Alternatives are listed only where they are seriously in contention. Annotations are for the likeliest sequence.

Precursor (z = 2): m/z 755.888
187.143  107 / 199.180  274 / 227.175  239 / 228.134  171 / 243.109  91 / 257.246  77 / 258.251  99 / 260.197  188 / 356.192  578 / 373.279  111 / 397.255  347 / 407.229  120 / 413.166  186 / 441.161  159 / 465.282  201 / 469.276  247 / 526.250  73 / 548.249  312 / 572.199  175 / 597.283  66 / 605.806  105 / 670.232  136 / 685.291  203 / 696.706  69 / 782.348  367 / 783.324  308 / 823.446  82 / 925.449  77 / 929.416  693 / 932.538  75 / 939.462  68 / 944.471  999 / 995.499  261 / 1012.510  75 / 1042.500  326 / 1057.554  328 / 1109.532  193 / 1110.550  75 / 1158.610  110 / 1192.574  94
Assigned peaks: 260.197 y2, 397.255 y3, 548.249 y4, 782.348 y6, 929.416 y7, 1042.500 y8, 228.134 b2, 356.192 b3, 469.276 b4
Putative peptide: LNQIIFSFC(triox)HLK
Estimated confidence: 90%
PTMs: trioxidation on C9
Theoretical neutral mass: 1509.7650 Da
Intensity explained: 38%
Observed mass: 1509.761 Da
Residues the ladder does not order: L1-N2, S7-F8, L11-K12

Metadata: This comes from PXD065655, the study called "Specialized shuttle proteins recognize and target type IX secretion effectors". Sample species: Flavobacterium johnsoniae. Conditions of this sample: strain: CJ1827 (streptomycin-resistant derivative of ATCC 17061); material: cell lysate; medium: Casitone Yeast Extract (CYE); extract: anti-GFP co-immunoprecipitation after DSSO cross-linking. Protease for the digest: trypsin. Spectra from Q Exactive Plus. Where isotope peaks gave a fragment's charge, it was converted to its singly charged m/z.